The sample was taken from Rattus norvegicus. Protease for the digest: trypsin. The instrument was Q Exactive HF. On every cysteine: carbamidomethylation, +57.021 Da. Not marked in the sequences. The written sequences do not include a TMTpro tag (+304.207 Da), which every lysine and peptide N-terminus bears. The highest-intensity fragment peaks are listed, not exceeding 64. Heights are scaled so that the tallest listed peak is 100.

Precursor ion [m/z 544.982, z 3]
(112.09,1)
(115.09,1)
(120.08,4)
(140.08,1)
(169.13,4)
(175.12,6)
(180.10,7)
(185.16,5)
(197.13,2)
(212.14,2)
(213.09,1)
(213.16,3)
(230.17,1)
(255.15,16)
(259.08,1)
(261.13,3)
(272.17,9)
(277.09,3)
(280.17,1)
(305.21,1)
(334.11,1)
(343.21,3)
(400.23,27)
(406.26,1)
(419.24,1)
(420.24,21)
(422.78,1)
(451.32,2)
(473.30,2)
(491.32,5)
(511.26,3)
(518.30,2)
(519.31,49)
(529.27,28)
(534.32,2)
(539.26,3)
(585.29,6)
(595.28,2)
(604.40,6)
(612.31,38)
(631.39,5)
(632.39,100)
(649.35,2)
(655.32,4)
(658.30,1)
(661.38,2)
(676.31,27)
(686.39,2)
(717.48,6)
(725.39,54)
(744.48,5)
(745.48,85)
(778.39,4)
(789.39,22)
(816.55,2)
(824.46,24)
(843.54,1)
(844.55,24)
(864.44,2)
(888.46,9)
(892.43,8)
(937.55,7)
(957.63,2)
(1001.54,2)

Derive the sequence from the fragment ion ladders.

The precursor m/z of 544.982 at charge 3+ translates to a neutral mass of 1631.924 Da.

y ladder from the C-terminus, baseline water + proton = 19.018:
y1 175.12: +156.10 = R
y2 272.17: +97.05 = P
y3 343.21: +71.04 = A
y4 400.23: +57.02 = G
y5 529.27: +129.04 = E
y6 676.31: +147.04 = M(+15.99)
y7 789.39: +113.08 = L/I
y8 888.46: +99.07 = V
y9 1001.54: +113.08 = L/I
The gap from the last y ion to the whole peptide (MH+) is 631.39, which corresponds to a gap, left open

b ladder (N-terminus first), start = proton (1.007):
b1 420.24: +419.23 = D with the terminal +304.21
b2 519.31: +99.07 = V
b3 632.39: +113.08 = L/I
b4 745.48: +113.09 = L/I
b5 844.55: +99.07 = V
b6 957.63: +113.08 = L/I

DVLLVLM[+15.9949]EGAPR is the matched peptide, and its calculated mass is 1631.924 Da. The masses do not tell L from I, so that choice is not read from the ladders.

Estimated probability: 99%
What each peak is: imm. R-17 at 112.09, y1 at 175.12, internal VL-28 at 185.16, internal VL at 213.16, y2-17 at 255.15, internal M[+15.9949]E-18 at 259.08, internal LM[+15.9949] at 261.13, y2 at 272.17, internal M[+15.9949]E at 277.09, tag ion at 305.21, internal M[+15.9949]EG at 334.11, y3 at 343.21, y4 at 400.23, b1 at 420.24, a2 at 491.32, y5-18 at 511.26, b2 at 519.31, y5 at 529.27, a3 at 604.40, y6-64 at 612.31, b3 at 632.39, y6-18 at 658.30, y6 at 676.31, a4 at 717.48, y7-64 at 725.39, b4 at 745.48, y7 at 789.39, a5 at 816.55, y8-64 at 824.46, b5 at 844.55, y8 at 888.46, y9-64 at 937.55, b6 at 957.63, y9 at 1001.54